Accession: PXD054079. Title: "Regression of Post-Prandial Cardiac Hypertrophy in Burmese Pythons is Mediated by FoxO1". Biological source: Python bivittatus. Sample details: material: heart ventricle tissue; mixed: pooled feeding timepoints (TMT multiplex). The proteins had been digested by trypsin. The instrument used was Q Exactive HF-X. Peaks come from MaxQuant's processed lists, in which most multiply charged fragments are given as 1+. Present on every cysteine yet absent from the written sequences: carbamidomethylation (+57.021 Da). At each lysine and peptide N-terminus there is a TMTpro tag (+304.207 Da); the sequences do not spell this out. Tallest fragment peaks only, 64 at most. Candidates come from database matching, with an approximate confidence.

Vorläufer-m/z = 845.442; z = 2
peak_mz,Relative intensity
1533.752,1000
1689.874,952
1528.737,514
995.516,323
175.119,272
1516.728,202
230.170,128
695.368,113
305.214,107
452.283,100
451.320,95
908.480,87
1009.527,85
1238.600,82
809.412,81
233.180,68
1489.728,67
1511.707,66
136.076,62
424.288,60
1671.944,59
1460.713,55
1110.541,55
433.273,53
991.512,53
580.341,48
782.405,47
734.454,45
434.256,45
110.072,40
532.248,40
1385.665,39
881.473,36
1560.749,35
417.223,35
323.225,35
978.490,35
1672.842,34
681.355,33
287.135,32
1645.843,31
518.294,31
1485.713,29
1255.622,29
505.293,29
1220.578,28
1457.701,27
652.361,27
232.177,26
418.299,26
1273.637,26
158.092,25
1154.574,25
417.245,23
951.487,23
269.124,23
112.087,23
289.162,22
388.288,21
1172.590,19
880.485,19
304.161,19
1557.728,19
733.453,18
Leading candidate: FQDNVTYTIER
Assignment confidence: confident
Next best: none
Elemental formula: C69[13C]7H117N17[15N]2O24
Share of listed intensity explained: 49%
Order not fixed by the main ion series: none
Annotated peaks: imm. R-NH3 (112.087); imm. Y (136.076); y1-NH3 (158.092); y1 (175.119); y2-NH3 (287.135); y2 (304.161); cleaved tag (305.214); y3 (417.245); a1 (424.288); b1 (452.283); y4 (518.294); b2 (580.341); y5 (681.355); b3 (695.368); y6 (782.405); b4 (809.412); a5 (880.485); y7 (881.473); b5 (908.480); y8-NH3 (978.490); b6-H2O (991.512); y8 (995.516); b6 (1009.527); y9 (1110.541); b7-H2O (1154.574); b7 (1172.590); y10 (1238.600); b8-H2O (1255.622); b8 (1273.637); parent (1689.874)